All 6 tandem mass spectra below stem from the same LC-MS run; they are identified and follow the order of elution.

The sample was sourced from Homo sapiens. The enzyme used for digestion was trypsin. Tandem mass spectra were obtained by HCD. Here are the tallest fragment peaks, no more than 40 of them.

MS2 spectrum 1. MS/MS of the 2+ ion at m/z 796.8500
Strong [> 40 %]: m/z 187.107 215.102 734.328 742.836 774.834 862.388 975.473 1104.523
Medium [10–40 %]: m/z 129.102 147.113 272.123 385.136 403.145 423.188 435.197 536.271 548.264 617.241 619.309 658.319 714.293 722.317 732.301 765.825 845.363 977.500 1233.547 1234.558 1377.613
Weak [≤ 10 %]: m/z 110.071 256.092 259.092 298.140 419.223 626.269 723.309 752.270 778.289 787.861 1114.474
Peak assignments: 147.11 y1 +K | 419.22 y4 +NSA | 548.26 y5 +E | 619.31 y6 +A | 734.33 y7 +D | 862.39 y8 +Q | 975.47 y9 +I | 1104.52 y10 +E | 1233.55 y11 +E | 1377.61 y13 +GS | 215.10 b2 +DV | 272.12 b3 +G | 617.24 b6 +SEE | 129.10 y1-H2O | 845.36 y8-NH3 | 423.19 y8-NH3^2+ | 187.11 a2 | 259.09 internal EE | 403.15 internal GSEE | 1234.56 y11 13C
Top candidate: DVGSEEIQDAENSAK picked at isotope +1, 90%
Theoretical neutral mass: 1590.7009 Da | Order taken from the database: D1-V2, N12-A14

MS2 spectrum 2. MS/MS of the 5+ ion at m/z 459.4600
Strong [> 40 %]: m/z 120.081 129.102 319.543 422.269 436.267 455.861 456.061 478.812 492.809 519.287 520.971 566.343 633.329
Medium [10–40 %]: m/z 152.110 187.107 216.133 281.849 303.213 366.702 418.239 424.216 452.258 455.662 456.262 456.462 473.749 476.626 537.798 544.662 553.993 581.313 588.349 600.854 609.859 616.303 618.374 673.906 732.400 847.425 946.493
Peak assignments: 303.21 y2 +RK | 152.11 y2^2+ | 418.24 y3 +D | 519.29 y4 +T | 633.33 y5 +N | 732.40 y6 +V | 366.70 y6^2+ | 847.43 y7 +D | 424.22 y7^2+ | 946.49 y8 +V | 473.75 y8^2+ | 537.80 y9^2+ +K | 581.31 y10^2+ +S | 436.27 b7^2+ | 492.81 b8^2+ +I | 566.34 b9^2+ +F | 609.86 b10^2+ +S | 673.91 b11^2+ +K | 520.97 b13^3+ +VD | 553.99 b14^3+ +V | 129.10 y1-H2O | 616.30 y5-NH3 | 600.85 b10-H2O^2+ | 455.66 precursor-H2O^5+ | 455.86 precursor-NH3^5+ | 216.13 internal SK | 120.08 F immonium | 456.06 precursor-NH3^5+ 13C | 456.26 precursor-NH3^5+ 13C2 | 456.46 precursor-NH3^5+ 13C3
Top candidate: SRRKLMVIFSKVDVNTDRK picked at isotope +1, 90%
Theoretical neutral mass: 2291.2896 Da | Order taken from the database: S1-V7, R18-K19

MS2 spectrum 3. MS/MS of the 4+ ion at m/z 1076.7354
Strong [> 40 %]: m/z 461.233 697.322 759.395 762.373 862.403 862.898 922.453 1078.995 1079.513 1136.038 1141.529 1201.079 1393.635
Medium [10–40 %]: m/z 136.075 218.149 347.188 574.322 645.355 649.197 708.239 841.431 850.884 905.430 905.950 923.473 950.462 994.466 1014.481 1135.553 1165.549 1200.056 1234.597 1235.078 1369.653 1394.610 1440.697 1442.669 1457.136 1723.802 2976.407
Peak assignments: 218.15 y2 +AK | 347.19 y3 +E | 461.23 y4 +N | 574.32 y5 +L | 645.36 y6 +A | 759.40 y7 +N | 922.45 y8 +Y | 1165.55 y10 +NE | 1393.64 y12 +PM | 697.32 y12^2+ | 1014.48 b18^2+ | 1079.00 b19^2+ +E | 1135.55 b20^2+ +L | 1200.06 b21^2+ +E | 905.43 y8-NH3 | 1234.60 b22-H2O^2+ | 1235.08 b22-NH3^2+ | 136.08 Y immonium
Top candidate: KEFEELIDSNHDGIVTAEELESYM[Oxidation]DPMNEYNALNEAK, 90%
Theoretical neutral mass: 4302.9097 Da | Order taken from the database: K1-E18, S22-D25, P26-M27, N28-E29, A36-K37

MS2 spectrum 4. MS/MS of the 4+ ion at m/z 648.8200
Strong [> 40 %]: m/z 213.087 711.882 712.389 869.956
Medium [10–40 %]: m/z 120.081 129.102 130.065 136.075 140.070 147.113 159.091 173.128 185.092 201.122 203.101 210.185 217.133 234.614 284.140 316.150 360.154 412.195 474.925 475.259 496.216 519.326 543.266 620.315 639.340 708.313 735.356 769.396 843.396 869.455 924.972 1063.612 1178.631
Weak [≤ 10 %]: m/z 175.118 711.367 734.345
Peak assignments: 147.11 y1 +K | 519.33 y4 +PFK | 1063.61 y9 | 1178.63 y10 +D | 711.88 y12^2+ +PF | 474.93 y12^3+ | 769.40 y13^2+ +D | 869.46 y15^2+ +SL | 129.10 y1-H2O | 924.97 y16-NH3^2+ | 213.09 b2-H2O | 203.10 a2 | 173.13 internal SL-CO | 201.12 internal SL | 284.14 internal PW | 316.15 internal SLD | 360.15 internal DPF | 412.20 internal PWQ | 496.22 internal PDPW | 120.08 F immonium | 159.09 W immonium | 475.26 y12^3+ 13C | 712.39 y12^2+ 13C | 869.96 y15^2+ 13C
Top candidate: ETPDPWQSLDPFDSLESKPFKK picked at isotope +1, 85%; alternatively something else, 15%
Theoretical neutral mass: 2590.2591 Da | Order taken from the database: E1-Q7, S8-L9, P11-F12, S14-K18, P19-K21

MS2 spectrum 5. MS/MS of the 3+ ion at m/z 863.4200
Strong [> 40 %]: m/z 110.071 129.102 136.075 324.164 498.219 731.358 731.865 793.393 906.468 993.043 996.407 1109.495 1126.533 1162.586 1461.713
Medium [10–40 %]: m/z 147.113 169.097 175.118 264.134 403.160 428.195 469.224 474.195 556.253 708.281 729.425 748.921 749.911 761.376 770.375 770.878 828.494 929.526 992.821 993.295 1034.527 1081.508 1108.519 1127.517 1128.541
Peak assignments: 147.11 y1 +K | 793.39 y6 | 906.47 y7 +L | 1034.53 y8 +Q | 1162.59 y9 +Q | 1461.71 y12 +PAM | 731.36 y12^2+ | 1126.53 b10 | 129.10 y1-H2O | 403.16 b3-NH3 | 474.20 b4-NH3 | 996.41 b9-NH3 | 498.22 b9-H2O^2+ | 1108.52 b10-H2O | 1109.50 b10-NH3 | 264.13 a2 | 169.10 internal PA | 428.20 internal PAMQ | 556.25 internal PAMQQ | 110.07 H immonium | 136.08 Y immonium | 731.87 y12^2+ 13C
Top candidate: QYQAAAHQDIPAMQQLSEWLMK picked at isotope +1, 85%; alternatively something else, 15%
Theoretical neutral mass: 2586.2359 Da | Order taken from the database: Q1-I10, P11-M13, S17-M21

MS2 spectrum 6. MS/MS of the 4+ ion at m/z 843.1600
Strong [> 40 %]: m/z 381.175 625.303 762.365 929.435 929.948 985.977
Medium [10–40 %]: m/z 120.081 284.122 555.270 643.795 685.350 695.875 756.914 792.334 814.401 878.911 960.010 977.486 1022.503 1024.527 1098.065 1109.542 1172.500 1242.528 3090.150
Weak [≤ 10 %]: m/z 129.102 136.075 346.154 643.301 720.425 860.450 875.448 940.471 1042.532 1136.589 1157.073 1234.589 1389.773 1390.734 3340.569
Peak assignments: 625.30 y5 | 762.37 y6 +H | 875.45 y7 +L | 1022.50 y8 +F | 1109.54 y9 +S | 555.27 y9^2+ | 685.35 y11^2+ +FL | 814.40 y13^2+ +EE | 878.91 y14^2+ +E | 929.44 y15^2+ +T | 985.98 y16^2+ +L | 1042.53 y17^2+ +L | 977.49 y16-NH3^2+ | 284.12 internal PAD | 381.18 internal PPAD | 120.08 F immonium | 136.08 Y immonium
Top candidate: [Acetyl]-WYQADSPPADLLLTEEEFLSFLHPEHSR, 90%
Theoretical neutral mass: 3368.5990 Da | Order taken from the database: W1-L11, F18-L19, P24-R28